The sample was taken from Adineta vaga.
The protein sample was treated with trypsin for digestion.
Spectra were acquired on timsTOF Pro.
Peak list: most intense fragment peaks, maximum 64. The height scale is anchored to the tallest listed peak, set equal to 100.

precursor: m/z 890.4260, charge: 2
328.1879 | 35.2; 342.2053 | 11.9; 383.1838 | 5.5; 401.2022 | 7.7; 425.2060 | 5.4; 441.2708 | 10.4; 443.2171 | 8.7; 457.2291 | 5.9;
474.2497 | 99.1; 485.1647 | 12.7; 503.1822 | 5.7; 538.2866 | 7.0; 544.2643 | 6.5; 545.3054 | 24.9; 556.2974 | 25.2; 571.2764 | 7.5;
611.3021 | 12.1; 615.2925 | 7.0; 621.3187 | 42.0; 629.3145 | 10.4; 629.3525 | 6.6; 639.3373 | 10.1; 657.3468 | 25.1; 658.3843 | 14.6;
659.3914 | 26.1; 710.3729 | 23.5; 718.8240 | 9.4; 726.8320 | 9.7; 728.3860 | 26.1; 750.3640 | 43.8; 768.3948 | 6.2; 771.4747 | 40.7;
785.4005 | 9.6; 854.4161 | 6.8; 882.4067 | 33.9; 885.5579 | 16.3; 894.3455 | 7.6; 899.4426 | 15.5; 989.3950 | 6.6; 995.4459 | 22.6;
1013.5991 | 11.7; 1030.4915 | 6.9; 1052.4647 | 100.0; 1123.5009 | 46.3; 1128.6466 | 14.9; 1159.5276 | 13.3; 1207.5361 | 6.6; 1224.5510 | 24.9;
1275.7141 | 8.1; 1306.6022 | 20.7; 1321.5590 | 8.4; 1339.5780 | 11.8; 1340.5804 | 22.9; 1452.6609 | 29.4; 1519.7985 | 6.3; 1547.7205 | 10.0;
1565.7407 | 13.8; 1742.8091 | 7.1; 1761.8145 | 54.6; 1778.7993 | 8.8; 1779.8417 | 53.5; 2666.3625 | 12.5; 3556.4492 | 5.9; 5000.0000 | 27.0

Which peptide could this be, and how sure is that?
VDILDTAGNMEFPAMR
Confidence: firm
Alternative assignments: none in contention

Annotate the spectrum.
y(4)+	474.2497
y(5)+	621.3187
y(6)+	750.3640
y(8)+	995.4459
y(9)+	1052.4647
y(10)+	1123.5009
y(11)+	1224.5510
y(12)+	1339.5780
y(13)+	1452.6609
y(13)++	726.8320
y(14)+	1565.7407
b(3)+	328.1879
b(4)+	441.2708
b(5)+	556.2974
b(6)+	657.3468
b(7)+	728.3860
b(8)+	785.4005
b(9)+	899.4426
b(10)+	1030.4915
b(11)+	1159.5276
b(12)+	1306.6022
y(4)-NH3+	457.2291
y(11)-NH3+	1207.5361
y(12)-H2O+	1321.5590
y(14)-H2O+	1547.7205
b(5)-H2O+	538.2866
b(6)-H2O+	639.3373
b(7)-H2O+	710.3729
a(6)+	629.3525
precursor+	1779.8417
internal DIL	342.2053
internal LDTA	401.2022

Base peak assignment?
The ion y(9)+ gives the peak at m/z 1052.4647; it corresponds to the last 9 residues (GNMEFPAMR), charge 1+.

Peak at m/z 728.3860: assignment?
The peak at m/z 728.3860 comes from b(7)+, that is, the first 7 residues (VDILDTA), charge 1+.

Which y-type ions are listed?
y4, y5, y6, y8, y9, y10, y11, y12, y13 and y14.